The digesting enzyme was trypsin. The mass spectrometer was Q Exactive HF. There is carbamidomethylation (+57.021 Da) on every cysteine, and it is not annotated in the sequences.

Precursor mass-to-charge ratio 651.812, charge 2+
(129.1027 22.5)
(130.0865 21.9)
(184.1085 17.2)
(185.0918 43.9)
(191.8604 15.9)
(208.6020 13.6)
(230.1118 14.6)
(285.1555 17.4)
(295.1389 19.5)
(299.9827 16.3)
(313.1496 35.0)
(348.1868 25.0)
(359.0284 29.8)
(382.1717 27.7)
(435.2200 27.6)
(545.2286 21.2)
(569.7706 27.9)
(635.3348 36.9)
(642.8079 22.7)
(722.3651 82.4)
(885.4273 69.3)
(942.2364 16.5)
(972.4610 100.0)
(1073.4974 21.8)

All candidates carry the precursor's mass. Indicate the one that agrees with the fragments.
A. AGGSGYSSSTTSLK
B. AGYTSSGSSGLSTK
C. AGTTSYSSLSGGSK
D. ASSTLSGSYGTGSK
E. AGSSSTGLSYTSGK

Option C: AGTTSYSSLSGGSK. Matched b and y ions by option: 0 for A, 0 for B, 8 for C, 0 for D and 0 for E.

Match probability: 0.99
Ions assigned:
  348.1868 y4
  435.2200 y5 +S
  635.3348 y7 +SL
  722.3651 y8 +S
  885.4273 y9 +Y
  972.4610 y10 +S
  1073.4974 y11 +T
  230.1118 b3 +AGT
  129.1027 y1-H2O
  130.0865 y1-NH3
  313.1496 b4-H2O
  642.8079 prec-H2O 2+